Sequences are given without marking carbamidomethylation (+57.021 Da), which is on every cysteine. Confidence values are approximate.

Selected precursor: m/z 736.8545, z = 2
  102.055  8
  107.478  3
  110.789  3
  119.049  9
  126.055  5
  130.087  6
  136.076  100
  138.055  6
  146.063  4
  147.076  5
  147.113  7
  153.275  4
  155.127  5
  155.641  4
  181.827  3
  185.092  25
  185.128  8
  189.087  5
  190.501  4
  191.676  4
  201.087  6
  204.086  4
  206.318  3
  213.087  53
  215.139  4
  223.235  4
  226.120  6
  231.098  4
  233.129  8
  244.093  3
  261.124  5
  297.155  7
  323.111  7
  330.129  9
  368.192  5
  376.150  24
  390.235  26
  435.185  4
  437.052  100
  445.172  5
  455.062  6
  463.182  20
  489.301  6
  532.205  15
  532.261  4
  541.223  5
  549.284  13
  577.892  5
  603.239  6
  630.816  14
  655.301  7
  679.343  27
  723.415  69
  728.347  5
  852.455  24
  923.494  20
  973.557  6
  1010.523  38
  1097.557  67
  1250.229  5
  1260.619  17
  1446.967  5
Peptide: DPYSSAEPHVSGVK, confident
Molecular formula: C64H97N17O23; Cleavages seen: 10 of 13; Protein match: Transcription intermediary factor 1-beta (TRIM28, Q13263); Position in protein: 456-469; Taxon: Homo sapiens; Observed mass: 1471.694 Da; Order taken from the database: P8-H9, S11-V13
Annotation: 136.076 Y immonium | 723.415 y7 | 1097.557 y11 | 213.087 b2 | 1010.523 y10 | 679.343 y13^2 | 390.235 y4 | 185.092 a2 | 852.455 y8 | 376.150 b3 | 923.494 y9 | 463.182 b4 | 1260.619 y12 | 532.205 b5-18 | 630.816 y12^2 | 549.284 y11^2 | 233.129 PY-28 internal | 102.055 E immonium | 147.113 y1 | 201.087 AE internal | 489.301 y5 | 603.239 b6-18 | 130.087 y1-17 | 728.347 precursor-17^2 | 445.172 b4-18 | 261.124 PY internal | 435.185 a4

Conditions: The biological material was derived from Homo sapiens. Sample conditions: material: cells; strain: 143B.TK- and its rho0 derivative (mixed); method: SILAC labelling, Q Exactive; silac mix: rho0 cells versus parental 143B.TK- cells. Fragmentation was done with HCD.